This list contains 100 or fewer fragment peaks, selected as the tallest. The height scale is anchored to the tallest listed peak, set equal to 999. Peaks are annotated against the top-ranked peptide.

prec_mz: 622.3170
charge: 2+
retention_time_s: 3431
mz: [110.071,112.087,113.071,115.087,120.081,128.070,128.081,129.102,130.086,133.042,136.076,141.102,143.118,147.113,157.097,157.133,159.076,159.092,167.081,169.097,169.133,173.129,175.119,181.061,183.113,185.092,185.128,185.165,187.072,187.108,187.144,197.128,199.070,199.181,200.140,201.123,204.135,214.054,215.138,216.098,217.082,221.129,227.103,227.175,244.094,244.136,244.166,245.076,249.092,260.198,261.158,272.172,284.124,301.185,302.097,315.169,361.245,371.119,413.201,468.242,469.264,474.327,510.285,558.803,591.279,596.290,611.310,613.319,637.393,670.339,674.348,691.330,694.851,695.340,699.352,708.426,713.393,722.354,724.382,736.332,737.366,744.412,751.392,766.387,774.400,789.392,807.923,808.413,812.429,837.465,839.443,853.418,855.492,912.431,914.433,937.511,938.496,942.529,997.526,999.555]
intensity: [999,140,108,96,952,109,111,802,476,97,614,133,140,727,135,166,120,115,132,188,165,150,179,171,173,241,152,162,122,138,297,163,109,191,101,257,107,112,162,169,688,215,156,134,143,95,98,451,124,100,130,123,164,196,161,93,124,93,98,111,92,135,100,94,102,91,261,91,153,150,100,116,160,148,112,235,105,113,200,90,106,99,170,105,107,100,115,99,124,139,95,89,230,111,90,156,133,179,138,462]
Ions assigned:
147.113,y1
260.198,y2
361.245,y3
474.327,y4
637.393,y5
708.426,y6
855.492,y7
942.529,y8
999.555,y9
245.076,b2
302.097,b3
129.102,y1-H2O
130.086,y1-NH3
371.119,b4-H2O
217.082,a2
613.319,precursor-H2O++
120.081,imm(F)
136.076,imm(Y)
Shortlist:
1. DEGSFAYLTIK (good)
PTMs: none
Theoretical neutral mass: 1242.6132 Da
Error: +5.0 ppm
Matched intensity: 36%
Bond coverage: 9 of 10
Protein's organism: Mus musculus
Measured neutral mass: 1242.619 Da

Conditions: The study covers Homo sapiens and Mus musculus. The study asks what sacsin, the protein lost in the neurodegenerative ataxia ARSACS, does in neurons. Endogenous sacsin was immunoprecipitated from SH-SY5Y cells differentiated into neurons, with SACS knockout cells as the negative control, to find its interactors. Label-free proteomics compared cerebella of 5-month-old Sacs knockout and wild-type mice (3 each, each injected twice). Recorded for this sample: strain: C57BL/6; material: cerebellum; genotype: wild type; extract: whole tissue lysate (8 M urea); method: Orbitrap Exploris 480. Digestion enzyme: trypsin. The fragmentation method was HCD.